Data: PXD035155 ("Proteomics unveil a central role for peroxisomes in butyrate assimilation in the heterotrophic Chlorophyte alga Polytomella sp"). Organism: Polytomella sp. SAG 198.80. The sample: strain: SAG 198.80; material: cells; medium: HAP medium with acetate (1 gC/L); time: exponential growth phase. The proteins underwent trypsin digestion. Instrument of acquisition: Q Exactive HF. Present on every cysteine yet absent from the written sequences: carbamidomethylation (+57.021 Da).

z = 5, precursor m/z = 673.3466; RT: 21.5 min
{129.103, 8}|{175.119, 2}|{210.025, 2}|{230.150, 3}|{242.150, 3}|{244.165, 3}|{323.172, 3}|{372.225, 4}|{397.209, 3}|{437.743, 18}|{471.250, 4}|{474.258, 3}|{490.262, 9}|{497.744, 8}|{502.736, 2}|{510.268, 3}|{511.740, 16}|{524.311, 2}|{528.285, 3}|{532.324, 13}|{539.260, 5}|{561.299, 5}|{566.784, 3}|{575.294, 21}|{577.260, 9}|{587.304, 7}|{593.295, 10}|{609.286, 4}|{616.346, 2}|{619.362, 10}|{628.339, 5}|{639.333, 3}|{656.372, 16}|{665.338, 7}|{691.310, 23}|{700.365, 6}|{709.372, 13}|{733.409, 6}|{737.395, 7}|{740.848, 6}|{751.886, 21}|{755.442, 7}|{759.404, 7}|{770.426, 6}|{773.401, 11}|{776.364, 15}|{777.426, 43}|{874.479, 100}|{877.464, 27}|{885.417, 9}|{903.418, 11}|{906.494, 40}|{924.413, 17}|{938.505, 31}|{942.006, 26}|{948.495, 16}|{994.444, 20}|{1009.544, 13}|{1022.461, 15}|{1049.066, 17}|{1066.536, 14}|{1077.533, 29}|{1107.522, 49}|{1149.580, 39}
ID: (+42.01)-STKPHYEHMIDVAPGRPATETKPSASPIFR [90%]
Mods: acetylation on the N-terminus | Molecular formula: C149H232N42O45S | Theoretical neutral mass: 3361.6877 Da | Mass error: +2.6 ppm | From protein: Long-chain-fatty-acid--CoA ligase (PPAR00522_LOCUS1212, A0A7S0UJY6) | Measured neutral mass: 3361.697 Da
Identified fragments:
| m/z | ion |
|---|---|
| 874.479 | y8+ |
| 777.426 | y7+ |
| 906.494 | y17++ |
| 942.006 | y18++ |
| 691.310 | b11++ |
| 575.294 | b5-H2O+ |
| 437.743 | y8++ |
| 1049.066 | y20++ |
| 511.740 | b8++ |
| 776.364 | b13++ |
| 1022.461 | b8+ |
| 532.324 | y4+ |
| 619.362 | y5+ |
| 593.295 | b5+ |
| 885.417 | b7+ |
| 577.260 | b9++ |
| 759.404 | y7-H2O+ |
| 737.395 | y21+++ |
| 740.848 | b12++ |
| 628.339 | y18+++ |
| 230.150 | internal TK |
| 502.736 | b8-H2O++ |
| 175.119 | y1+ |